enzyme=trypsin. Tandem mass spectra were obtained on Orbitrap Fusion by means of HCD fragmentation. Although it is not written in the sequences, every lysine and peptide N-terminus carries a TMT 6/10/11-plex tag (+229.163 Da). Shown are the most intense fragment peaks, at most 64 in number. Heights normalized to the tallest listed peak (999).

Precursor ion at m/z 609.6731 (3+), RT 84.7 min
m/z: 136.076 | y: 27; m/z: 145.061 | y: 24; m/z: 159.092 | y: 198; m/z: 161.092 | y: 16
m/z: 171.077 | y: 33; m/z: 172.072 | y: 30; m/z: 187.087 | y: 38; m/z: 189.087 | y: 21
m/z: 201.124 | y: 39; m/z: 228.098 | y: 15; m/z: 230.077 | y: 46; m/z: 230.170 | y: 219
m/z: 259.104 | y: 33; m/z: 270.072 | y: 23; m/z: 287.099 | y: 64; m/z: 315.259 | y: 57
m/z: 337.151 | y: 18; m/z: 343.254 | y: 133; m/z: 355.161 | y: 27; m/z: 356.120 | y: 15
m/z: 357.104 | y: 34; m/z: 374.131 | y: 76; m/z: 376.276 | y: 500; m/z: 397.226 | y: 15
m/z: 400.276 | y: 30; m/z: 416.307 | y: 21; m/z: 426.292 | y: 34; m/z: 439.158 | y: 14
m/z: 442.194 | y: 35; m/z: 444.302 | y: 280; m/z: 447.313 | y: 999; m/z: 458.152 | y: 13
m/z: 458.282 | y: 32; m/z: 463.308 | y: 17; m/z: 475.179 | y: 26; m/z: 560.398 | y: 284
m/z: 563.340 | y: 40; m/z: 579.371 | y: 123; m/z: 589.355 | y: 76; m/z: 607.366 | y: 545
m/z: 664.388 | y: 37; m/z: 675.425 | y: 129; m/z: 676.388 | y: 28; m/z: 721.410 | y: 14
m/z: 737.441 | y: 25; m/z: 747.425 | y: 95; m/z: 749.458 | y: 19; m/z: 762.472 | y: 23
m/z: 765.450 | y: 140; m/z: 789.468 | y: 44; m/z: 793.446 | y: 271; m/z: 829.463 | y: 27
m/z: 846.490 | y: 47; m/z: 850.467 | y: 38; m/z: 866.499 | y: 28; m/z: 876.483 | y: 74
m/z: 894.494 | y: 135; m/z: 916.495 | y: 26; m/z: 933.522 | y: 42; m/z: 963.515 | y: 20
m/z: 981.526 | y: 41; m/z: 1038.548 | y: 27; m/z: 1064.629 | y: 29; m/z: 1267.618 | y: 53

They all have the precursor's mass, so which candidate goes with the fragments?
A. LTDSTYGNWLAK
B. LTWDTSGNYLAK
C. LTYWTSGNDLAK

Best fit: C
Matched b and y fragment ions: 6 for A, 6 for B and 15 for C.

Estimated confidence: 99%
Identified fragments: 447.313 -> y2; 607.366 -> b3; 376.276 -> y1; 560.398 -> y3; 444.302 -> b2; 793.446 -> b4; 230.170 -> whole tag; 159.092 -> Imm-W; 765.450 -> a4; 894.494 -> b5; 343.254 -> b1; 675.425 -> y4; 579.371 -> a3; 589.355 -> b3-18; 374.131 -> internal-SGND; 876.483 -> b5-18; 287.099 -> internal-GND; 315.259 -> a1; 1267.618 -> b9; 846.490 -> y6; 230.077 -> internal-ND; 789.468 -> y5; 933.522 -> y7; 981.526 -> b6; 426.292 -> b2-18; 171.077 -> internal-TS-18; 259.104 -> internal-SGN; 172.072 -> internal-GN; 866.499 -> a5; 829.463 -> y6-17; 136.076 -> Imm-Y; 1038.548 -> b7; 916.495 -> y7-17; 145.061 -> internal-SG; 416.307 -> a2; 189.087 -> internal-TS; 963.515 -> b6-18; 161.092 -> internal-TS-28